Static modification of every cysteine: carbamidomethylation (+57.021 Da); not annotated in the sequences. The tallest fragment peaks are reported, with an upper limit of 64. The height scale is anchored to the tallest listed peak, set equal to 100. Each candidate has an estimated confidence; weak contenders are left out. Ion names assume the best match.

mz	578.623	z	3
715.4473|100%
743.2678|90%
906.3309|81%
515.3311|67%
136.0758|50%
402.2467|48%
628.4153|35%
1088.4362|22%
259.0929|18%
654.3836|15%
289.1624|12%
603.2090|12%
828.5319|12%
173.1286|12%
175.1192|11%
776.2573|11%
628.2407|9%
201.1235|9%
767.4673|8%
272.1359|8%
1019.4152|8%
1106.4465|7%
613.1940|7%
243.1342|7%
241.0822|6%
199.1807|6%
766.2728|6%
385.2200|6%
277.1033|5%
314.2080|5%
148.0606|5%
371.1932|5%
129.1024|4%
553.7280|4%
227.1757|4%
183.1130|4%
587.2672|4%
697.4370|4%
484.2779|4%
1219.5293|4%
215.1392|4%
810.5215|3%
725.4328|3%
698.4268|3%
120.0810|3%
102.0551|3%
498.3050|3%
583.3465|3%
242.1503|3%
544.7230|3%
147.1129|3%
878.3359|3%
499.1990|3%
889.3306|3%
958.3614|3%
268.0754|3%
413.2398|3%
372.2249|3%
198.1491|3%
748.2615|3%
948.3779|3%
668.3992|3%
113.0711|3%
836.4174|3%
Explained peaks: nothing assigned
Peptide: unidentified

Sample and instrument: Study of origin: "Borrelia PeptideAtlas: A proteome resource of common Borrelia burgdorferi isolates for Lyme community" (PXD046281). The origin of the sample is Borreliella burgdorferi.